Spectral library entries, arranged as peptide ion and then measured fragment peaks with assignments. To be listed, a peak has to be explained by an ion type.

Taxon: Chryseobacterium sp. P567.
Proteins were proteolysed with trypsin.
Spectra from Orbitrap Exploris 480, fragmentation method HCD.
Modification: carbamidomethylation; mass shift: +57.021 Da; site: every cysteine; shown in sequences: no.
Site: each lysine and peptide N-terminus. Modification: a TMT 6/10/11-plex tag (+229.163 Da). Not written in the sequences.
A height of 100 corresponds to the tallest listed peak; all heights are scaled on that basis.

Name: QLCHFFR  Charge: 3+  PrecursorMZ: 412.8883
110.071 : 100 immonium H
112.087 : 3 immonium R-NH3
120.081 : 23 immonium F
133.043 : 35 immonium C(cam)
158.092 : 6 y1-NH3
175.119 : 28 y1
230.170 : 11 cleaved tag
257.140 : 6 internal-HF-CO
270.103 : 2 internal-CH-CO
285.134 : 8 internal-HF
295.144 : 3 y4-NH3^2
298.097 : 3 internal-CH
303.661 : 14 y4^2
305.161 : 10 y2-NH3
322.187 : 23 y2
330.234 : 13 a1
358.229 : 73 b1
375.163 : 2 y5-NH3^2
383.676 : 3 y5^2
384.705 : 4 b4^2
443.317 : 9 a2
445.164 : 2 internal-CHF
452.228 : 5 y3-NH3
469.255 : 59 y3
471.312 : 42 b2
589.288 : 4 y4-NH3
603.348 : 16 a3
606.314 : 33 y4
631.343 : 29 b3
740.408 : 1 a4
749.319 : 2 y5-NH3
766.344 : 10 y5
768.404 : 3 b4
879.428 : 5 y6
ID confidence: 99%

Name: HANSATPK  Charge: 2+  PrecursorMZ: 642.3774
230.170 : 100 cleaved tag
339.234 : 19 a1
367.230 : 50 b1
376.276 : 14 y1
438.266 : 25 b2
473.329 : 97 y2
552.308 : 15 b3
574.376 : 15 y3
611.349 : 6 a4
621.326 : 6 b4-H2O
633.374 : 12 precursor-H2O^2
633.864 : 12 precursor-NH3^2
639.342 : 18 b4
645.414 : 14 y4
710.378 : 19 b5
732.444 : 11 y5
783.429 : 6 a6
793.414 : 14 b6-H2O
811.426 : 27 b6
829.456 : 6 y6-NH3
846.485 : 29 y6
917.527 : 38 y7
ID confidence: 99%

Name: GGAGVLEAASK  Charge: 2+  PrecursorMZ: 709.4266
230.170 : 100 cleaved tag
287.192 : 7 b1
344.214 : 6 b2
376.275 : 53 y1
387.256 : 6 a3
415.251 : 11 b3
463.307 : 17 y2
472.272 : 14 b4
534.343 : 14 y3
543.342 : 12 a5
571.339 : 30 b5
605.381 : 28 y4
684.423 : 17 b6
700.419 : 21 precursor-H2O^2
734.422 : 16 y5
813.465 : 34 b7
847.513 : 22 y6
884.501 : 21 b8
955.536 : 14 b9
1003.601 : 13 y8
1042.572 : 8 b10
ID confidence: 99%

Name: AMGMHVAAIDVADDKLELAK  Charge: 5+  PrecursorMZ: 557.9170
110.071 : 24 immonium H
157.134 : 3 internal-AI-CO
185.128 : 2 internal-AI
187.072 : 3 internal-AD
215.139 : 4 internal-LE-CO
230.170 : 32 cleaved tag
243.134 : 4 internal-LE
376.276 : 33 y1
379.188 : 51 b5^2
428.722 : 30 b6^2
447.313 : 44 y2
464.241 : 48 b7^2
473.292 : 6 internal-DK
489.268 : 2 b3
499.759 : 56 b8^2
556.301 : 9 b9^2
560.397 : 33 y3
580.394 : 7 y6^2
588.320 : 16 internal-DDK
600.394 : 2 internal-KLE
613.815 : 100 b10^2
620.310 : 19 b4
637.908 : 8 y7^2
659.355 : 9 internal-ADDK
662.019 : 3 b15^3
663.349 : 11 b11^2
671.430 : 3 y4-H2O
689.439 : 11 y4
695.423 : 19 y8^2
698.871 : 3 b12^2
701.402 : 4 internal-DDKL
715.417 : 3 internal-DKLE
730.940 : 10 y9^2
757.368 : 9 b5
802.523 : 3 y5
856.436 : 4 b6
ID confidence: 99%

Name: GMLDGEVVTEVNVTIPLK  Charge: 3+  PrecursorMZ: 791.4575
183.113 : 9 internal-VT-H2O
186.124 : 3 internal-VN-CO
201.123 : 4 internal-VT
213.087 : 3 internal-TE-H2O
214.118 : 9 internal-VN
230.170 : 15 cleaved tag
231.097 : 9 internal-TE
293.710 : 6 y3^2
312.155 : 4 internal-VTE-H2O
330.166 : 2 internal-VTE
376.275 : 32 y1
489.359 : 12 y2
531.314 : 3 b3
586.412 : 100 y3
646.342 : 9 b4
699.496 : 10 y4
703.364 : 4 b5
800.543 : 18 y5
832.405 : 40 b6
899.609 : 3 y6
903.476 : 3 a7
931.474 : 38 b7
1013.659 : 3 y7
1030.542 : 20 b8
1113.581 : 4 b9-H2O
1131.590 : 5 b9
1242.615 : 2 b10-H2O
1260.635 : 10 b10
1359.704 : 4 b11
ID confidence: 99%

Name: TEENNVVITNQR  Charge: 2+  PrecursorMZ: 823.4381
112.087 : 8 immonium R-NH3
158.092 : 10 y1-NH3
175.119 : 55 y1
230.170 : 66 cleaved tag
243.108 : 8 internal-NQ
286.151 : 18 y2-NH3
303.177 : 11 y2
303.223 : 13 a1
331.218 : 36 b1
400.194 : 20 y3-NH3
417.221 : 9 y3
432.266 : 10 a2
460.260 : 40 b2
501.241 : 15 y4-NH3
518.267 : 28 y4
561.307 : 15 a3
589.303 : 32 b3
614.323 : 7 y5-NH3
631.351 : 26 y5
703.346 : 28 b4
730.420 : 33 y6
789.392 : 14 a5
814.432 : 44 precursor-H2O^2
814.925 : 92 precursor-NH3^2
817.387 : 83 b5
829.488 : 17 y7
888.460 : 20 a6
916.456 : 87 b6
926.507 : 6 y8-NH3
943.530 : 17 y8
987.530 : 6 a7
998.500 : 9 b7-NH3
1015.525 : 100 b7
1040.547 : 9 y9-NH3
1057.573 : 41 y9
1128.609 : 40 b8
1186.619 : 38 y10
1211.648 : 7 b9-H2O
1229.656 : 12 b9
1315.659 : 40 y11
1343.697 : 8 b10
ID confidence: 99%